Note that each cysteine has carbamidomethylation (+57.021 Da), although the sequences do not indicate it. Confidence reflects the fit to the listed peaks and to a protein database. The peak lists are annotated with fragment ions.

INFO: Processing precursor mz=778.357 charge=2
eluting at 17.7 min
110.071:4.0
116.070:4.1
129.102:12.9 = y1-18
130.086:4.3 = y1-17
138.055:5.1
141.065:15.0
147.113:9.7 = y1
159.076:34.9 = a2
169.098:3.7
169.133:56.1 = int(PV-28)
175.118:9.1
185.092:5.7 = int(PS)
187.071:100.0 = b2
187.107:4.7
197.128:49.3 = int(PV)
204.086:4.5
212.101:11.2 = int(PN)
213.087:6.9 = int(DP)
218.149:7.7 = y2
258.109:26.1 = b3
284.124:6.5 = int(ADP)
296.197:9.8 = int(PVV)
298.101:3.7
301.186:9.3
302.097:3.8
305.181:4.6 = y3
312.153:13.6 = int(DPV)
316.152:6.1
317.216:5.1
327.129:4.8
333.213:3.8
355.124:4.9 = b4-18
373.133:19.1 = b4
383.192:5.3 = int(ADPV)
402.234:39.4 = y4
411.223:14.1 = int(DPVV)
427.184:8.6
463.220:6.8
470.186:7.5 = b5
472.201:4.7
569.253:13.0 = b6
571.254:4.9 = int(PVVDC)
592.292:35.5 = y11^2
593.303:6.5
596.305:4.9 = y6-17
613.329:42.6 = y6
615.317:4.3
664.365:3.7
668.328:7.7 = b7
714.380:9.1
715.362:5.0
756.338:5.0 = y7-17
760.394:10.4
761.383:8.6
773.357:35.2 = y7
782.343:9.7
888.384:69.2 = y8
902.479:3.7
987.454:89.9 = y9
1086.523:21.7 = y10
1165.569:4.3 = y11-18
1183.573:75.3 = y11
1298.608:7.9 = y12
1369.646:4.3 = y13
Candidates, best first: {"GEADPVVDCPNPSAK": 0.99}
Theoretical neutral mass: 1554.6984 Da
Intensity explained: 84%
Backbone bonds with an ion: 12 of 14
Order not shown by the fragments: G1-E2, P10-N11

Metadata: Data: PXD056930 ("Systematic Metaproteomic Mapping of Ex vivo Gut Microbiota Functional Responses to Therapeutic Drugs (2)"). Sample conditions: organism: human gut metagenome; material: feces (ex vivo cultured gut microbiota). Protein cleavage by trypsin. Acquired on Orbitrap Exploris 480 with HCD.